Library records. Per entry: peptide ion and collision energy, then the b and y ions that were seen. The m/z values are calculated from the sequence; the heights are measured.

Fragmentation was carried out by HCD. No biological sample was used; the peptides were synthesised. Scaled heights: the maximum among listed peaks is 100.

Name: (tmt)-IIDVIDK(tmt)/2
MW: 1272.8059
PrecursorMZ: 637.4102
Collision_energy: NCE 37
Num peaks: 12
343.254 76 b1
376.276 100 y1
456.338 28 b2
491.303 32 y2
571.365 98 b3
604.387 31 y3
670.434 35 b4
703.455 49 y4
783.518 20 b5
818.482 33 y5
898.545 41 b6
931.566 50 y6

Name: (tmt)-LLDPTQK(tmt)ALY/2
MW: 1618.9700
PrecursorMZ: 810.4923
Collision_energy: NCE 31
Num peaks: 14
343.254 17 b1
456.338 13 b2
571.365 100 b3
627.895 16 b7++
663.413 28 b8++
719.955 38 b9++
723.460 6 y4
769.466 2 b5
851.519 4 y5
897.524 3 b6
952.567 2 y6
1049.619 80 y7
1164.646 12 y8
1277.730 10 y9

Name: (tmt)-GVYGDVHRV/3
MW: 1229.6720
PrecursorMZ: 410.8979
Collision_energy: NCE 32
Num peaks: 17
206.127 36 y3++
255.661 25 y4++
274.187 15 y2
287.192 19 b1
313.174 6 y5++
341.685 5 y6++
386.260 100 b2
411.246 88 y3
423.217 2 y7++
510.315 23 y4
549.323 17 b3
606.345 17 b4
625.342 12 y5
682.363 23 y6
721.372 51 b5
820.440 2 b6
845.426 3 y7

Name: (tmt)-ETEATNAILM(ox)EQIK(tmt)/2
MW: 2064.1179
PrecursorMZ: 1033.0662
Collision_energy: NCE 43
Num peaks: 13
359.213 89 b1
376.276 100 y1
460.260 40 b2
489.360 32 y2
589.303 93 b3
617.418 16 y3
660.340 49 b4
746.461 11 y4
761.388 33 b5
875.431 54 b6
946.468 48 b7
1059.552 16 b8
1172.636 3 b9

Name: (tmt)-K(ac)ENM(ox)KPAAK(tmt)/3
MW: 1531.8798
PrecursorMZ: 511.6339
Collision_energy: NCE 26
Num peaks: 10
308.205 18 y4++
376.276 9 y1
447.313 10 y2
459.749 100 b5++
508.276 5 b6++
518.350 6 y3
543.794 8 b7++
579.313 4 b8++
615.403 76 y4
918.492 5 b5

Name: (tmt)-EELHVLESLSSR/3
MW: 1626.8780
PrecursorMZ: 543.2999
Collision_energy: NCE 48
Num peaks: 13
175.119 14 y1
262.151 3 y2
349.183 4 y3
359.213 22 b1
369.703 11 b4++
462.267 3 y4
488.255 100 b2
549.299 12 y5
601.339 60 b3
678.342 9 y6
738.398 5 b4
791.426 10 y7
890.494 4 y8

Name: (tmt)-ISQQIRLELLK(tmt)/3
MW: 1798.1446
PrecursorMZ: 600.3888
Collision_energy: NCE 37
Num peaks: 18
343.254 59 b1
376.276 100 y1
430.286 19 b2
478.298 34 b6++
489.360 76 y2
557.381 11 y7++
558.345 41 b3
599.361 53 b8++
602.444 64 y3
621.411 14 y8++
655.903 17 b9++
685.440 13 y9++
686.403 65 b4
712.445 26 b10++
728.956 83 y10++
731.486 37 y4
799.488 21 b5
844.570 43 y5

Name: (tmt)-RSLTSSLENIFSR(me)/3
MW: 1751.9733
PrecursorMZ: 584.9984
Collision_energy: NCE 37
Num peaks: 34
189.135 40 y1
193.639 6 b1++
237.155 10 b2++
268.663 3 y4++
276.167 22 y2
293.697 3 b3++
344.221 6 b4++
386.271 3 b1
387.737 15 b5++
423.235 69 y3
431.253 53 b6++
446.748 1 y7++
473.303 3 b2
487.795 34 b7++
536.319 31 y4
552.317 80 b8++
586.387 2 b3
609.338 100 b9++
650.362 75 y5
665.880 25 b10++
687.435 2 b4
739.414 11 b11++
774.467 5 b5
779.405 63 y6
782.930 4 b12++
861.499 18 b6
892.489 16 y7
974.583 6 b7
979.521 11 y8
1066.553 7 y9
1103.626 8 b8
1167.600 2 y10
1217.669 9 b9
1280.684 2 y11

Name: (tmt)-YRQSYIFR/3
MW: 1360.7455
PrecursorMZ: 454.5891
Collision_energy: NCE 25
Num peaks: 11
175.119 71 y1
275.171 57 b2++
322.187 29 y2
339.200 14 b3++
435.271 57 y3
464.248 29 b5++
520.790 86 b6++
594.324 100 b7++
598.335 43 y4
685.367 43 y5
813.425 29 y6

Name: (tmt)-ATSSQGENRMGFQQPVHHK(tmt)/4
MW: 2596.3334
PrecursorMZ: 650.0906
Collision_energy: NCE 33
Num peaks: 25
257.171 39 y2++
301.207 10 b1
325.700 35 y3++
375.235 2 y4++
376.276 88 y1
402.255 7 b2
423.761 11 y5++
489.287 10 b3
513.335 100 y2
569.974 3 y12+++
576.319 11 b4
580.797 8 b9++
674.827 18 b11++
704.378 9 b5
719.385 3 y10++
748.362 30 b12++
761.399 8 b6
812.391 53 b13++
846.515 11 y5
876.420 60 b14++
890.442 11 b7
924.947 11 b15++
974.481 17 b16++
1004.485 4 b8
1043.010 4 b17++

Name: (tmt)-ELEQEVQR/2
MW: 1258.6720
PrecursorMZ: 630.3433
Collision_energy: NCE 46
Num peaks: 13
175.119 100 y1
303.178 16 y2
359.213 81 b1
402.246 35 y3
472.297 57 b2
531.289 8 y4
601.339 100 b3
659.347 25 y5
729.398 66 b4
788.390 10 y6
858.441 50 b5
901.474 22 y7
957.509 4 b6

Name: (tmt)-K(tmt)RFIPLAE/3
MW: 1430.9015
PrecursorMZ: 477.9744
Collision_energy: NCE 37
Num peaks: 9
148.060 100 y1
219.098 51 y2
372.268 21 b2++
429.234 5 y4
445.802 26 b3++
502.344 58 b4++
550.871 67 b5++
607.413 100 b6++
642.931 26 b7++

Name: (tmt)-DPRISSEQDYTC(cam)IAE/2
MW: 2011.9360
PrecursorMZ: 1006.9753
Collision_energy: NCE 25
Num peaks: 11
345.197 100 b1
492.212 2 y4
629.317 9 b9++
710.849 2 b10++
756.323 2 y6
761.373 2 b11++
841.388 13 b12++
897.930 19 b13++
933.449 18 b14++
1257.627 2 b9
1668.753 9 y14